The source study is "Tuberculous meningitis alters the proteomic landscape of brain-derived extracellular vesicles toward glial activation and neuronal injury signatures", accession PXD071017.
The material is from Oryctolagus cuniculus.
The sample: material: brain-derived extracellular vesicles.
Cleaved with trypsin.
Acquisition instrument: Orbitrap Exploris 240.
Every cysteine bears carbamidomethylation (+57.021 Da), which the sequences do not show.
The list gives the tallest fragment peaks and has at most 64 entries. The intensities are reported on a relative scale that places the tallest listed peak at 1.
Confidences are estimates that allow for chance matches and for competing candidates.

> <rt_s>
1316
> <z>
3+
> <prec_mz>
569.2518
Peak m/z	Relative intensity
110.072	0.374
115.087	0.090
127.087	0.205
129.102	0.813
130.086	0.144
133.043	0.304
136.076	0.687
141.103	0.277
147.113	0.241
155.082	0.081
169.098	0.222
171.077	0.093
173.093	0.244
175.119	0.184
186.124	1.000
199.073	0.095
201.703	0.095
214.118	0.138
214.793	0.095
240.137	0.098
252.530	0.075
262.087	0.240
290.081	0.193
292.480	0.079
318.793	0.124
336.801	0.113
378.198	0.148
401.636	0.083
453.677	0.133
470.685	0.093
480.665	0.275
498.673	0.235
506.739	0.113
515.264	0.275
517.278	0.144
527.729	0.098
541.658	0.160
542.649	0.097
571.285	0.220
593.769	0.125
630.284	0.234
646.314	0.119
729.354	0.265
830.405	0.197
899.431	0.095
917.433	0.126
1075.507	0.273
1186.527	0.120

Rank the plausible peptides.
NVCEQGTSTVDHSSGK (secure, 99%)

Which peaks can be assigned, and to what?
a2 186.12; y1-H2O 129.10; immonium H 110.07; immonium C(cam) 133.04; y5 515.26; y11 1075.51; y7 729.35; y1 147.11; y6 630.28; y8 830.41; y4 378.20; y1-NH3 130.09; b2 214.12; y9 917.43; y12-NH3²⁺ 593.77; y12-NH3 1186.53; y9-H2O 899.43

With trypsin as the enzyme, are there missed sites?
It has none.